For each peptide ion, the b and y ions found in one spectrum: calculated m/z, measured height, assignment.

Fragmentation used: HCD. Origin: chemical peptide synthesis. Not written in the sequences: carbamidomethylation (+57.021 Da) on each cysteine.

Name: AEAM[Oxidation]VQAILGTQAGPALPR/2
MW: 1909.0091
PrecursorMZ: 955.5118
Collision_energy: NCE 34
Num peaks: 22
175.119 10 y1
201.087 14 b2
272.124 34 b3
272.172 47 y2
385.256 9 y3
419.159 36 b4
456.293 2 y4
518.228 16 b5
553.346 14 y5
610.367 27 y6
646.286 9 b6
681.404 21 y7
717.324 17 b7
809.463 17 y8
830.408 7 b8
910.510 18 y9
967.532 100 y10
1080.616 94 y11
1193.700 47 y12
1264.737 53 y13
1392.796 41 y14
1491.864 17 y15

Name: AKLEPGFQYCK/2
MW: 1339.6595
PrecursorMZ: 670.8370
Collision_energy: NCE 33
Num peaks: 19
147.113 3 y1
200.139 27 b2
307.143 10 y2
313.223 13 b3
442.266 13 b4
450.208 7 y7^2
470.207 12 y3
596.340 1 b6
598.265 6 y4
635.318 5 y10^2
743.409 1 b7
745.334 5 y5
802.355 8 y6
871.467 2 b8
899.408 100 y7
1028.451 12 y8
1034.531 2 b9
1141.535 18 y9
1194.561 1 b10

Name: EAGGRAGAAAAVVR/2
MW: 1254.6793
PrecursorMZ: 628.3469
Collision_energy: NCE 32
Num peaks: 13
175.119 53 y1
406.704 13 b10^2
442.223 15 b11^2
471.231 12 b5
515.330 6 y5
563.826 100 y13^2
586.367 15 y6
657.404 5 y7
714.426 26 y8
785.463 47 y9
883.438 36 b11
982.506 29 b12
1081.575 27 b13

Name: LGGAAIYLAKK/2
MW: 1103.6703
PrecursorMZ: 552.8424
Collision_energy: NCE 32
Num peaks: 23
147.113 12 y1
171.113 41 b2
228.134 43 b3
275.208 16 y2
299.171 18 b4
346.245 21 y3
368.242 3 y6^2
370.208 27 b5
403.760 11 y7^2
439.279 7 y8^2
459.329 19 y4
467.790 30 y9^2
483.293 6 b6
496.300 49 y10^2
622.392 64 y5
646.356 11 b7
735.476 52 y6
759.440 2 b8
806.513 68 y7
830.477 2 b9
877.551 13 y8
934.572 44 y9
991.594 100 y10

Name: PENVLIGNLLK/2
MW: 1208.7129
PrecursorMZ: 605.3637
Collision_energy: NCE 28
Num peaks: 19
147.113 17 y1
227.103 71 b2
260.197 13 y2
341.146 55 b3
373.281 4 y3
440.214 61 b4
487.324 6 y4
544.345 72 y5
553.298 40 b5
657.429 67 y6
666.382 21 b6
723.404 3 b7
770.513 100 y7
837.446 7 b8
869.582 21 y8
950.531 9 b9
983.625 79 y9
1063.615 3 b10
1112.667 25 y10

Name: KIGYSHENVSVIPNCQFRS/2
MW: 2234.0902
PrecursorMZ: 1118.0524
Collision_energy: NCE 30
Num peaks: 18
409.219 4 y3
549.303 7 b5
686.362 11 b6
697.309 4 y5
815.405 11 b7
843.904 4 y14^2
908.404 100 y7
929.448 8 b8
997.463 10 y17^2
1021.488 21 y8
1028.516 13 b9
1054.005 13 y18^2
1065.531 9 b18^2
1120.557 10 y9
1207.589 24 y10
1214.616 9 b11
1327.700 17 b12
1420.700 8 y12

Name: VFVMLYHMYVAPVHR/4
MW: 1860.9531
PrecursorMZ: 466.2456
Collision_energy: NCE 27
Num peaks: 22
175.119 10 y1
247.144 58 b2
254.653 42 y4^2
290.172 14 y5^2
312.178 13 y2
346.213 6 b3
411.246 9 y3
424.882 3 y10^3
506.257 8 y12^3
508.299 94 y4
539.279 6 y13^3
555.287 27 y9^2
579.336 37 y5
636.819 28 y10^2
678.405 18 y6
693.361 58 y11^2
758.881 100 y12^2
808.415 10 y13^2
841.468 24 y7
972.508 18 y8
1109.567 6 y9
1184.563 2 b9

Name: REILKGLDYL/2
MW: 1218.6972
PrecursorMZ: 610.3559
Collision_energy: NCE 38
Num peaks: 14
132.102 11 y1
295.165 35 y2
349.221 27 b6^2
399.235 33 b3
405.763 25 b7^2
463.277 50 b8^2
512.319 100 b4
544.809 9 b9^2
640.414 80 b5
697.436 50 b6
708.393 6 y6
810.520 34 b7
925.547 81 b8
1088.610 4 b9